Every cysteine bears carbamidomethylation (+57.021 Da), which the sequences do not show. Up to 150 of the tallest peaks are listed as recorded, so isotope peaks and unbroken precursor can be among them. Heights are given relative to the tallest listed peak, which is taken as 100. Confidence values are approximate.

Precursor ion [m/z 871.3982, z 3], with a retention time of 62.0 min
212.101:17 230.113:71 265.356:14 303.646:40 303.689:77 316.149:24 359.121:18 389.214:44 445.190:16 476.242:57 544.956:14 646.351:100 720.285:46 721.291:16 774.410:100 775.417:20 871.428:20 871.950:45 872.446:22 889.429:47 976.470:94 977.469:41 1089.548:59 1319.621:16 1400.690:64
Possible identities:
* SDIEQM[+15.9949]PQGYQTELSDGAGISGGQK (fairly high)
Share of listed intensity explained: 69%
Backbone bonds with an ion: 11 of 24
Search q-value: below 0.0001
Source protein: Peptide cleavage/export ABC transporter (IGS65_006450, A0AAX1K0V4)
Residues: 646-670
Protein's organism: Streptococcus mutans
Measured neutral mass: 2611.173 Da
Labelled peaks: 774.410 = y(9), 646.351 = y(7), 976.470 = y(11), 230.113 = y(5)-NH3^2, 1089.548 = y(12), 476.242 = y(5), 889.429 = y(10), 720.285 = b(6), 389.214 = y(4), 977.469 = y(11) M+1, 316.149 = b(3), 775.417 = y(9) M+1, 445.190 = b(4), 721.291 = b(6) M+1, 1319.621 = y(14)

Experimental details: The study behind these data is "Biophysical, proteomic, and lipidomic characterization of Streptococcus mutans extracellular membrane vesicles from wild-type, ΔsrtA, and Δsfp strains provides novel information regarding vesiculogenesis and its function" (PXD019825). Sample species: Streptococcus mutans serotype C. Conditions of this sample: material: cytoplasmic membrane; medium: Terleckyj defined medium; genotype: wild type. Protease for the digest: trypsin. Data were collected on Q Exactive HF.